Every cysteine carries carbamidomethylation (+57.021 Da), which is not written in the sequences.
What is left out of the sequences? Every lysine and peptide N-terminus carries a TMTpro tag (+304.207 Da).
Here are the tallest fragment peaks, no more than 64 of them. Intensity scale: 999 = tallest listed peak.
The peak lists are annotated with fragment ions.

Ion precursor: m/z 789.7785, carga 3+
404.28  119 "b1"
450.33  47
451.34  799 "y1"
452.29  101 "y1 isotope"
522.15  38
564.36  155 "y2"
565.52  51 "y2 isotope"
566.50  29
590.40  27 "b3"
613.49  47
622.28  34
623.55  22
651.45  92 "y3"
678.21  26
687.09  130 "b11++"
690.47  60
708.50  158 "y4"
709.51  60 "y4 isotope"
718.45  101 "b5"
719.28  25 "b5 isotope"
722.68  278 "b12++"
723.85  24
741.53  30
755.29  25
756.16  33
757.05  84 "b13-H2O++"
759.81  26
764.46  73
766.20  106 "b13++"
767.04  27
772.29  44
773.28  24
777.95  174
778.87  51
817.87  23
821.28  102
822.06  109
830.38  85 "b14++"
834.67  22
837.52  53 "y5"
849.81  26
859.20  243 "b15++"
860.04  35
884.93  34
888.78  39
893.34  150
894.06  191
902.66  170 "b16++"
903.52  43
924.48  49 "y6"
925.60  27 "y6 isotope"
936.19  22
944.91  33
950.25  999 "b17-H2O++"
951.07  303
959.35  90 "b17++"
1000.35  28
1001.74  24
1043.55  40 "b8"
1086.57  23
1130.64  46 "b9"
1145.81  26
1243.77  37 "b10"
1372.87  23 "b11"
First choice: VSVGAPDLSLEASEGSIK [0.99]
Elemental formula: C91[13C]14H177N21[15N]4O35
Theoretical neutral mass: 2366.3190 Da
Intensity explained: 67%
Backbone bonds with an ion: 13 of 17
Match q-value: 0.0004
From protein: Neuroblast differentiation-associated protein AHNAK (AHNAK, Q09666)
Species: Homo sapiens
Order not fixed by the main ion series: S2-V3, G4-A5, P6-L8

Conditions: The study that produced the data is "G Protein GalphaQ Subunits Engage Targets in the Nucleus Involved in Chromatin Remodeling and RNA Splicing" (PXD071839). This sample is of Homo sapiens origin. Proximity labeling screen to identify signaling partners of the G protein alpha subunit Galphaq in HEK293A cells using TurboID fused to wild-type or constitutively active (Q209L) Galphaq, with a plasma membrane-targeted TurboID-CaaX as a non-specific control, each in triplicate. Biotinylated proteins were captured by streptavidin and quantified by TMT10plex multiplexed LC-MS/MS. Recorded for this sample: strain: HEK293A; material: cells; extract: streptavidin pulldown of biotinylated proteins; multiplexed conditions: Galphaq(Q209L)-TurboID, Galphaq(wild type)-TurboID, TurboID-CaaX control. Cleavage enzyme: trypsin. Acquisition: CID on Orbitrap Fusion. Fragment m/z values are accurate only to about 0.5.